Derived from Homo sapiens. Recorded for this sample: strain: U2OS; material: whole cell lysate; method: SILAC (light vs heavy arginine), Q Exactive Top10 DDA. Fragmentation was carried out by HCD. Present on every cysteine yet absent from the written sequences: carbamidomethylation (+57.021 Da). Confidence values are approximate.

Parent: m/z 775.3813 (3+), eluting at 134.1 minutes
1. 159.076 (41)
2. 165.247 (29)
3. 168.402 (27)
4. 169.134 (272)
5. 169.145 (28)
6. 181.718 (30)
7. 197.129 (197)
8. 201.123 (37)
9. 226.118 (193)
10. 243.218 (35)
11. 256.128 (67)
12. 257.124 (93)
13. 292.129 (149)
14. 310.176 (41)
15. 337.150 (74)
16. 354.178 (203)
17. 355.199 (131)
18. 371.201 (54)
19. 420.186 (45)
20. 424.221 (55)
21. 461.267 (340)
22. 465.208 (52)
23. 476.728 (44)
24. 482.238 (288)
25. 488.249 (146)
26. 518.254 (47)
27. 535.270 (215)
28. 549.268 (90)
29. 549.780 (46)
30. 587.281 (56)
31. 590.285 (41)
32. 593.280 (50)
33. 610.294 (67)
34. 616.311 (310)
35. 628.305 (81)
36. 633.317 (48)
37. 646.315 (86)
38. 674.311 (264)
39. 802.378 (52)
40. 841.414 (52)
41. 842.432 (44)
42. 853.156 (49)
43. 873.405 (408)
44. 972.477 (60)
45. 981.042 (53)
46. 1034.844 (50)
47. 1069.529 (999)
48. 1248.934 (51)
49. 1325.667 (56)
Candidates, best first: {"SAPVYQQPQQQPVAQSYGGYK": "99%"}
Theoretical neutral mass: 2323.1233 Da | Explained intensity: 77% | Protein match: LIM and SH3 domain protein 1 (LASP1, Q14847) | Residues: 167-187 | Measured neutral mass: 2323.122 Da | Order taken from the database: S1-A2, Q7-Q9, Y20-K21
Labelled peaks:
1. 159.076 (41) "b2+"
2. 165.247 (29) "?"
3. 168.402 (27) "?"
4. 169.134 (272) "internal-PV-CO"
5. 169.145 (28) "?"
6. 181.718 (30) "?"
7. 197.129 (197) "internal-PV"
8. 201.123 (37) "?"
9. 226.118 (193) "internal-QP"
10. 243.218 (35) "?"
11. 256.128 (67) "b3+"
12. 257.124 (93) "internal-QQ"
13. 292.129 (149) "internal-YQ"
14. 310.176 (41) "y2+"
15. 337.150 (74) "?"
16. 354.178 (203) "internal-QQP"
17. 355.199 (131) "b4+"
18. 371.201 (54) "?"
19. 420.186 (45) "internal-YQQ"
20. 424.221 (55) "y4+"
21. 461.267 (340) "?"
22. 465.208 (52) "?"
23. 476.728 (44) "?"
24. 482.238 (288) "internal-QQPQ"
25. 488.249 (146) "internal-PVYQ"
26. 518.254 (47) "b5+"
27. 535.270 (215) "y10++"
28. 549.268 (90) "?"
29. 549.780 (46) "?"
30. 587.281 (56) "y5+"
31. 590.285 (41) "y11-H2O++"
32. 593.280 (50) "?"
33. 610.294 (67) "?"
34. 616.311 (310) "internal-PVYQQ"
35. 628.305 (81) "b6-H2O+"
36. 633.317 (48) "?"
37. 646.315 (86) "b6+"
38. 674.311 (264) "y6+"
39. 802.378 (52) "y7+"
40. 841.414 (52) "?"
41. 842.432 (44) "?"
42. 853.156 (49) "?"
43. 873.405 (408) "y8+"
44. 972.477 (60) "y9+"
45. 981.042 (53) "?"
46. 1034.844 (50) "?"
47. 1069.529 (999) "y10+"
48. 1248.934 (51) "?"
49. 1325.667 (56) "y12+"